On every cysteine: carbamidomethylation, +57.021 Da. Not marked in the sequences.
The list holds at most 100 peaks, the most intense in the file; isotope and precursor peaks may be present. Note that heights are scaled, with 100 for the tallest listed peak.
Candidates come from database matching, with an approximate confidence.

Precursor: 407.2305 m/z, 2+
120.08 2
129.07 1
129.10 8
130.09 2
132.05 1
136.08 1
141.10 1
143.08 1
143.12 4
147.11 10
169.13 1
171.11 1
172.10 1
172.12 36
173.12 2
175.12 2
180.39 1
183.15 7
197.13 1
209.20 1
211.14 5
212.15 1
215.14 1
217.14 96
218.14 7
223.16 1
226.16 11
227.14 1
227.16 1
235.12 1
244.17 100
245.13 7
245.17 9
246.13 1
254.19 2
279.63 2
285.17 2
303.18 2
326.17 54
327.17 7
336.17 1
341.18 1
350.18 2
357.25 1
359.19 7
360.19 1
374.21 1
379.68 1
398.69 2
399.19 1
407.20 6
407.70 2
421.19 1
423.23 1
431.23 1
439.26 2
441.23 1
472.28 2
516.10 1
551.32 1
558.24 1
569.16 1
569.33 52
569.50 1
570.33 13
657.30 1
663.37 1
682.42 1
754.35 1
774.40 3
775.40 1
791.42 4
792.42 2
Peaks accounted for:
147.11: y(1) +K
244.17: y(2) +P
359.19: y(3) +D
472.28: y(4) +L
569.33: y(5) +P
285.17: y(5)++
682.42: y(6) +I
245.13: b(2) +MI
129.10: y(1)-H2O
130.09: y(1)-NH3
226.16: y(2)-H2O
227.14: y(2)-NH3
341.18: y(3)-H2O
551.32: y(5)-H2O
217.14: a(2)
183.15: int(IP-CO)
211.14: int(IP)
326.17: int(PLD)
423.23: int(PLDP)
439.26: int(IPLD)
212.15: int(IP) M+1
218.14: a(2) M+1
245.17: y(2) M+1
246.13: b(2) M+1
327.17: int(PLD) M+1
360.19: y(3) M+1
570.33: y(5) M+1
Peptide: MIPLDPK
Confidence in the match: 0.99
Other candidates: none close
Mods: none; Chemical formula: C37H64N8O10S; Monoisotopic mass: 812.4466 Da; Explained intensity: 80%; Backbone bonds with an ion: 6 of 6; Species: Homo sapiens; Measured neutral mass: 812.446 Da; Peptide ends: one end was not made by the enzyme

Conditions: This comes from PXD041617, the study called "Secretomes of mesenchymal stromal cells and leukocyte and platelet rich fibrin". This one is from Homo sapiens. Experimental condition: material: L-PRF conditioned medium; extract: conditioned medium, 3 kDa ultrafiltration. Protein cleavage by trypsin. For these measurements the instrument was LTQ Orbitrap Elite and fragmentation was done by HCD.